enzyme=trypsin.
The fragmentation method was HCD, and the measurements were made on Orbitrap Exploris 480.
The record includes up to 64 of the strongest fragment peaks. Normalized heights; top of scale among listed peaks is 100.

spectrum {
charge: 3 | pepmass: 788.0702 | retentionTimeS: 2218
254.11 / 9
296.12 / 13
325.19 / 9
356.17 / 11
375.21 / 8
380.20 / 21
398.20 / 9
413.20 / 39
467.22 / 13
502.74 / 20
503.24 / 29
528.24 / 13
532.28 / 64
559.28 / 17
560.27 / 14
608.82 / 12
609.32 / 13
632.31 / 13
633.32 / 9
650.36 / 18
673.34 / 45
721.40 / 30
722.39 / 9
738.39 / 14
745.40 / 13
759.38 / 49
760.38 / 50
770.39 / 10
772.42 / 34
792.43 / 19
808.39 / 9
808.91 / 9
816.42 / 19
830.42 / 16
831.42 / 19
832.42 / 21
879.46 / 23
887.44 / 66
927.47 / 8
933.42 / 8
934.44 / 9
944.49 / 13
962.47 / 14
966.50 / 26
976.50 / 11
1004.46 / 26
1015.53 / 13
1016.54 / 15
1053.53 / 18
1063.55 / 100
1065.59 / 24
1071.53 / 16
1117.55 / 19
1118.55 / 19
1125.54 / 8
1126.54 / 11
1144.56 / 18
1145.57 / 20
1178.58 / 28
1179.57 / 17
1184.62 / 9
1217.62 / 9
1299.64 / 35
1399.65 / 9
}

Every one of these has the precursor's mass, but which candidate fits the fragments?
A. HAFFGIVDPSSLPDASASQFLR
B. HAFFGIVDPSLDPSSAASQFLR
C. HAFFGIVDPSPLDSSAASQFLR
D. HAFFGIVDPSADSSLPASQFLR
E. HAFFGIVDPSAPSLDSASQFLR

HAFFGIVDPSLDPSSAASQFLR, listed as B.

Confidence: probable, 90%
Labelled peaks:
- b3, 356.17
- internal DPSL, 413.20
- b4, 503.24
- y10++, 532.28
- y5, 650.36
- b6, 673.34
- y6, 721.40
- y14++, 738.39
- b7, 772.42
- y7, 792.43
- y8, 879.46
- b8, 887.44
- y9, 966.50
- b10-H2O, 1053.53
- y10, 1063.55
- b10, 1071.53
- y11, 1178.58
- b11, 1184.62
- b12, 1299.64